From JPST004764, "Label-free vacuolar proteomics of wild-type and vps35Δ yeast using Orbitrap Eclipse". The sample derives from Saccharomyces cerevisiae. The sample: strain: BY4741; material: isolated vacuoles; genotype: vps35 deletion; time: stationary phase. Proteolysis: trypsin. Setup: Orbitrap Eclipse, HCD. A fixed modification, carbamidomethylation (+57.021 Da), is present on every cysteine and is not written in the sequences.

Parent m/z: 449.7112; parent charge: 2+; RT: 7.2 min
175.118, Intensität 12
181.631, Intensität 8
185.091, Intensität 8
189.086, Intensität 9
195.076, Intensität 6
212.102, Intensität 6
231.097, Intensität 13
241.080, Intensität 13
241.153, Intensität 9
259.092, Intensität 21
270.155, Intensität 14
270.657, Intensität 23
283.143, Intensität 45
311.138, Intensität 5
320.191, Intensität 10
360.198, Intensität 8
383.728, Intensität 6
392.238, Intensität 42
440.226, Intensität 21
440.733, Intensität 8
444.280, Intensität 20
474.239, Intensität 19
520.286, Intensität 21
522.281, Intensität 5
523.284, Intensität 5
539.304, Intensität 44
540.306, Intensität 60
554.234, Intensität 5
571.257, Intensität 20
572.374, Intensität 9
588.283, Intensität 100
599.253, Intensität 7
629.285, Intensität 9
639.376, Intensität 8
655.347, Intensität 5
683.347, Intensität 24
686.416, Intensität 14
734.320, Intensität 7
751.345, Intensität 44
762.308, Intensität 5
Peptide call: FYNNGQR (very high)
Chemical formula: C39H55N13O12; Theoretical neutral mass: 897.4093 Da; Precursor mass error: -1.6 ppm; Matched intensity: 36%; Bonds covered: 5 of 6; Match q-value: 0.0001; Protein's organism: Saccharomyces cerevisiae; Measured neutral mass: 897.408 Da; Order taken from the database: G5-Q6
Fragment annotation:
175.118, Intensität 12 = y1
181.631, Intensität 8 = ?
185.091, Intensität 8 = ?
189.086, Intensität 9 = ?
195.076, Intensität 6 = ?
212.102, Intensität 6 = ?
231.097, Intensität 13 = ?
241.080, Intensität 13 = ?
241.153, Intensität 9 = ?
259.092, Intensität 21 = ?
270.155, Intensität 14 = ?
270.657, Intensität 23 = ?
283.143, Intensität 45 = a2
311.138, Intensität 5 = b2
320.191, Intensität 10 = ?
360.198, Intensität 8 = y3
383.728, Intensität 6 = ?
392.238, Intensität 42 = ?
440.226, Intensität 21 = ?
440.733, Intensität 8 = ?
444.280, Intensität 20 = ?
474.239, Intensität 19 = y4
520.286, Intensität 21 = ?
522.281, Intensität 5 = ?
523.284, Intensität 5 = ?
539.304, Intensität 44 = ?
540.306, Intensität 60 = ?
554.234, Intensität 5 = ?
571.257, Intensität 20 = y5-NH3
572.374, Intensität 9 = ?
588.283, Intensität 100 = y5
599.253, Intensität 7 = ?
629.285, Intensität 9 = ?
639.376, Intensität 8 = ?
655.347, Intensität 5 = ?
683.347, Intensität 24 = ?
686.416, Intensität 14 = ?
734.320, Intensität 7 = y6-NH3
751.345, Intensität 44 = y6
762.308, Intensität 5 = ?